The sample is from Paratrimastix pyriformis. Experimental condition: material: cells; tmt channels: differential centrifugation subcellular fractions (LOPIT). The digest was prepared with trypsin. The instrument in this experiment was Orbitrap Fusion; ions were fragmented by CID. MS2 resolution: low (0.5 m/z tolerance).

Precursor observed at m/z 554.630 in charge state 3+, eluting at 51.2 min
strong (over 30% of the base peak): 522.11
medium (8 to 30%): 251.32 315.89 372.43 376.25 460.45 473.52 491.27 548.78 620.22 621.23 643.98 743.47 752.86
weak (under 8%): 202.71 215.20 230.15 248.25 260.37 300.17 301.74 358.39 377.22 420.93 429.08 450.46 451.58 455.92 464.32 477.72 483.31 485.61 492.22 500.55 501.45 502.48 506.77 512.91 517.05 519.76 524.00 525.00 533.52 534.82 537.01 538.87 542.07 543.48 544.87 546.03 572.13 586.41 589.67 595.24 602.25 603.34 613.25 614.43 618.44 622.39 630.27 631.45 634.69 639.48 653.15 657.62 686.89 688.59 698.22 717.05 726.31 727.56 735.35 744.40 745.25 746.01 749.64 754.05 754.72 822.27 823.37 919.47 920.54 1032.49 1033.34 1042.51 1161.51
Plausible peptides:
  [TMT6plex]-RDELPSDEDK[TMT6plex] (very strong, 99%)
Mods: a TMT 6/10/11-plex tag on the N-terminus and a TMT 6/10/11-plex tag on K10; Formula: C64[13C]8H118N16[15N]2O26; Monoisotopic mass: 1660.8674 Da; Explained intensity: 62%; Bond coverage: 8 of 9; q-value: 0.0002; Protein match: Uncharacterized protein (PAPYR_5281, A0ABQ8UHT9); Organism: Paratrimastix pyriformis; Precursor neutral mass: 1660.868 Da; Order not shown by the fragments: R1-D2
Assignments: 376.25: y1, 491.27: y2, 620.22: y3, 735.35: y4, 919.47: y6, 460.45: y6++, 251.32: b2++, 315.89: b3++, 743.47: b4, 372.43: b4++, 420.93: b5++, 464.32: b6++, 522.11: b7++, 586.41: b8++, 643.98: b9++, 483.31: b2-H2O, 613.25: b3-NH3, 548.78: precursor-H2O+++, 377.22: y1 isotope, 492.22: y2 isotope, 614.43: b3-NH3 isotope, 621.23: y3 isotope, 744.40: b4 isotope, 920.54: y6 isotope